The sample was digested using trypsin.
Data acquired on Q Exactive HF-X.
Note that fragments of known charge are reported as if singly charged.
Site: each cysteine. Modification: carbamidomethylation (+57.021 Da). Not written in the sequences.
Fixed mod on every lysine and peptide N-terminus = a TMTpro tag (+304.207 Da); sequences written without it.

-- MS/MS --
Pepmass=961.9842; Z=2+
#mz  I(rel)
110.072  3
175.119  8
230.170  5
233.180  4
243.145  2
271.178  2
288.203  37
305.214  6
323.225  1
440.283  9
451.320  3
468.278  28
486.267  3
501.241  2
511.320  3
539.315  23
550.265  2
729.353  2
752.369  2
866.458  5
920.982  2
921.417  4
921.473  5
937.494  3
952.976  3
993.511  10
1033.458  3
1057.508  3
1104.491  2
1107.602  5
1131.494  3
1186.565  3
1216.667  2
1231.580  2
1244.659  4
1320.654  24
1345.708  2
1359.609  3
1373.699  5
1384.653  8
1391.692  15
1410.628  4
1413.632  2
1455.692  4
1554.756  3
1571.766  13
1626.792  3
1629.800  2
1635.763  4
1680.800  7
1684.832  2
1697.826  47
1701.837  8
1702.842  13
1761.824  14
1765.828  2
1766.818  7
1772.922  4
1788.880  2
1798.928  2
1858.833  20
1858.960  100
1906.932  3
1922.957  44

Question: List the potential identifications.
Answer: YAPTEAGLHEM[Oxidation]DIR
Conf.: 99%
Alternative assignments: none close

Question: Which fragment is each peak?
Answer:
| m/z | ion |
|---|---|
| 1922.957 | precursor |
| 288.203 | y2 |
| 468.278 | b1 |
| 1320.654 | y12-CH4SO |
| 539.315 | b2 |
| 1391.692 | y13-CH4SO |
| 1571.766 | b12-CH4SO |
| 993.511 | y9-CH4SO |
| 440.283 | a1 |
| 1384.653 | y12 |
| 175.119 | y1 |
| 305.214 | tag ion |
| 1373.699 | b10 |
| 1107.602 | b8 |
| 866.458 | b5 |
| 1455.692 | y13 |
| 1635.763 | b12 |
| 1244.659 | b9 |
| 511.320 | a2 |
| 486.267 | y4-CH4SO |
| 1057.508 | y9 |
| 952.976 | precursor-H2O²⁺ |
| 937.494 | b6 |
| 110.072 | H immonium |
| 1216.667 | a9 |
| 752.369 | y6-CH4SO |
| 1345.708 | a10 |
| 271.178 | y2-NH3 |
| 550.265 | y4 |

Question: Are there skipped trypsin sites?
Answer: None were missed.

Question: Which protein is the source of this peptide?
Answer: Filamin-A isoform X1 (FLNA, A0A9F2N943), residues 1840 to 1853.